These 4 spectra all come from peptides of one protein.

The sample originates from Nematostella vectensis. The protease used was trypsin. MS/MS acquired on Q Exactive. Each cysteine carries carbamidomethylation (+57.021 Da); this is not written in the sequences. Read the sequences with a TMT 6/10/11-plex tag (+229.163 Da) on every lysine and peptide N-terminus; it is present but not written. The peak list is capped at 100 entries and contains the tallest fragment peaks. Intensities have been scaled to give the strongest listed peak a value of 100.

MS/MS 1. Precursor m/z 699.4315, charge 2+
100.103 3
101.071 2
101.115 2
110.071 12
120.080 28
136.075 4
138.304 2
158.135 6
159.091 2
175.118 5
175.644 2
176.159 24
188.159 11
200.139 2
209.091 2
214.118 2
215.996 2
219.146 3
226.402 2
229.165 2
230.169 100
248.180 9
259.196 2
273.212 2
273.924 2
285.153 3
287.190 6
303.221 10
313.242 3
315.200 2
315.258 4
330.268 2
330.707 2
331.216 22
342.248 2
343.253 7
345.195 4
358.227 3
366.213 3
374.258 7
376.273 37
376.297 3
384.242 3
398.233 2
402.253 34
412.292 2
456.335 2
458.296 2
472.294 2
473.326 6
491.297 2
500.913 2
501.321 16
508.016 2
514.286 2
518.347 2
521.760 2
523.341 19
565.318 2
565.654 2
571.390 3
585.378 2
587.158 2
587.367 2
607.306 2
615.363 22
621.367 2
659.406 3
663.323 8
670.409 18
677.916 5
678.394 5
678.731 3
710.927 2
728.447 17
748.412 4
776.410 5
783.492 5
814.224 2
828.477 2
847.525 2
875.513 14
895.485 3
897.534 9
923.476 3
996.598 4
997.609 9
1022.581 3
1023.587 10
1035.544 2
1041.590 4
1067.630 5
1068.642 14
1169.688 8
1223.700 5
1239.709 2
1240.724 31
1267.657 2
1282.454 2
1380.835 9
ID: TAVNLFFK - very strong
Peak labels: imm F (120.080), intact tag (230.169), int AVN (285.153), a1 (303.221), b1 (331.216), a2 (374.258), y1 (376.273), b2-18 (384.242), b2 (402.253), a3 (473.326), b3 (501.321), y2 (523.341), a4 (587.367), b4 (615.363), y3 (670.409), b5 (728.447), y4 (783.492), a6 (847.525), b6 (875.513), y5 (897.534), y6 (996.598), b7 (1022.581), y7 (1067.630)

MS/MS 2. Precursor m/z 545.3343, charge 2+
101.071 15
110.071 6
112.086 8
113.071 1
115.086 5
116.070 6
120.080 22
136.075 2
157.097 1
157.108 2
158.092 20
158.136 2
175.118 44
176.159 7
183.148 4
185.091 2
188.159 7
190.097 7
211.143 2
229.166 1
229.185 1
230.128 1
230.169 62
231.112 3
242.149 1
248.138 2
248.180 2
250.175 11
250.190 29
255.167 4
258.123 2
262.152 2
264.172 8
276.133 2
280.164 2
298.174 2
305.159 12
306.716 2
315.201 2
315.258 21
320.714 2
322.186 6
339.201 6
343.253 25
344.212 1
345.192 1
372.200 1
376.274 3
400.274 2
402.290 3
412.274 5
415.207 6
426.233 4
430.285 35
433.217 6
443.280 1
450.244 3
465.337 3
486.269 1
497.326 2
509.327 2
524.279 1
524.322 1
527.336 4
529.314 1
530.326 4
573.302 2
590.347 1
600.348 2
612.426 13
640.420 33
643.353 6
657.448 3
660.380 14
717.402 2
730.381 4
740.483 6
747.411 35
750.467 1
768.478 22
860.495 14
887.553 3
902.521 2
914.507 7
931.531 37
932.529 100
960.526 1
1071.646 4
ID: ISPIQFR - very strong
Peak labels: imm Q (101.071), imm R-17 (112.086), imm F (120.080), int SP-28 (157.097), y1-18 (157.108), y1-17 (158.092), y1 (175.118), int PI-28 (183.148), int SP (185.091), int PI (211.143), intact tag (230.169), int IQ (242.149), int QF-28 (248.138), int QF (276.133), int SPI-18 (280.164), int SPI (298.174), y2-17 (305.159), a1 (315.258), y2 (322.186), int PIQ (339.201), b1 (343.253), a2 (402.290), b2-18 (412.274), int SPIQ (426.233), b2 (430.285), y3-17 (433.217), y3 (450.244), int PIQF (486.269), b3-18 (509.327), b3 (527.336), a4 (612.426), b4 (640.420), y5-17 (643.353), y5 (660.380), y6-17 (730.381), a5 (740.483), y6 (747.411), b5-18 (750.467), b5 (768.478)

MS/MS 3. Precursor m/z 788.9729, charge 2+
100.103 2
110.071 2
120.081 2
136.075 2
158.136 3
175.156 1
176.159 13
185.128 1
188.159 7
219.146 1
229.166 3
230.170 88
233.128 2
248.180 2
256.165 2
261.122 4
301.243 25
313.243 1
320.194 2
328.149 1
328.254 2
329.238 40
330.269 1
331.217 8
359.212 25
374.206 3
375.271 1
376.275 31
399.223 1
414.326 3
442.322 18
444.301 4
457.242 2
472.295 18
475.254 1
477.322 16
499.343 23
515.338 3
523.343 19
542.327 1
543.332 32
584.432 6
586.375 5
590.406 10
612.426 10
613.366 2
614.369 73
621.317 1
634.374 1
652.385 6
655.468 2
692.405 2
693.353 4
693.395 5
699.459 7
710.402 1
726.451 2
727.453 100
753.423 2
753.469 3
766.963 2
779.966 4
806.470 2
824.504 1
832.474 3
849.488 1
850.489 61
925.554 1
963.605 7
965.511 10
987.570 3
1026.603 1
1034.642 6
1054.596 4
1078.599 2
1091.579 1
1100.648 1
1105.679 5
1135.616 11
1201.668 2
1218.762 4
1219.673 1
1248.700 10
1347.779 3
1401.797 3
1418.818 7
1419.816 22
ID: VLGIDPTEFK - very strong
Peak labels: imm F (120.081), intact tag (230.170), a1 (301.243), int PTE (328.149), b1 (329.238), y1 (376.275), int LGID (399.223), a2 (414.326), b2 (442.322), b3 (499.343), y2 (523.343), a4 (584.432), b4 (612.426), y3-18 (634.374), y3 (652.385), a5 (699.459), b5 (727.453), prec-18^2 (779.966), b6 (824.504), y5-18 (832.474), y5 (850.489), b7 (925.554), y6 (965.511), a8 (1026.603), b8 (1054.596), y7 (1078.599), y8 (1135.616), b9 (1201.668), y9 (1248.700)

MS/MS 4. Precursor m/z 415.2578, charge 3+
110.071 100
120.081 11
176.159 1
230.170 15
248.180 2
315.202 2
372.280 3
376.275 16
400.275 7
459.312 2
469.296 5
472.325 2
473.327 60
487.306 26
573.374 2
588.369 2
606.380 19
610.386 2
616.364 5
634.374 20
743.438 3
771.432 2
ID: GISFHPK - very strong
Peak labels: imm H (110.071), imm F (120.081), intact tag (230.170), a2 (372.280), y1 (376.275), b2 (400.275), a3 (459.312), b3-18 (469.296), y2 (473.327), b3 (487.306), a4 (606.380), y3 (610.386), b4-18 (616.364), b4 (634.374), a5 (743.438), b5 (771.432)

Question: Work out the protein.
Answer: Coatomer subunit alpha (NEMVEDRAFT_v1g187173, A7S9A4).

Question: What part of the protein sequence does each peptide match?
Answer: GISFHPK (14-20), VLGIDPTEFK (592-601), TAVNLFFK (1107-1114), ISPIQFR (1218-1224).

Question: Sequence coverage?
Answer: Sequence coverage is 3% (32 of 1224 residues).